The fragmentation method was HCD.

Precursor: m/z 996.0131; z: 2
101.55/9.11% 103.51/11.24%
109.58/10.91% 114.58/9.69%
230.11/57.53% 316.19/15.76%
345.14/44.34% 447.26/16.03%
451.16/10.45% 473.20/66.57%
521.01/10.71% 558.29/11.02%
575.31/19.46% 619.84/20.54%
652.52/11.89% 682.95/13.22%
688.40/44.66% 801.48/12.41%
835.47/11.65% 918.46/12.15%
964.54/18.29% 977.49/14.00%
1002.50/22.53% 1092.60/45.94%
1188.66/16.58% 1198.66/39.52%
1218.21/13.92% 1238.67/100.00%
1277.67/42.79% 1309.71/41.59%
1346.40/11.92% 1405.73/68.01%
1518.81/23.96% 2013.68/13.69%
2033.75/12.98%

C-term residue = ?
Lysine (K).

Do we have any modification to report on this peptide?
Nope.

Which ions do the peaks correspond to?
y4 = 447.26 | y5 = 575.31 | y6 = 688.40 | y7 = 801.48 | y8 = 964.54 | y9 = 1092.60 | y11 = 1277.67 | y12 = 1405.73 | y13 = 1518.81 | b2 = 230.11 | b3 = 345.14 | b4 = 473.20 | y3-NH3 = 316.19 | y5-NH3 = 558.29

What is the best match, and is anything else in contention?
TQDQIQNAQYLLQNSVK
Match probability: 99%
Other possibilities: none in contention

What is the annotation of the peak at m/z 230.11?
At m/z 230.11 the ion is b2, which denotes the first 2 residues (TQ), charge 1+.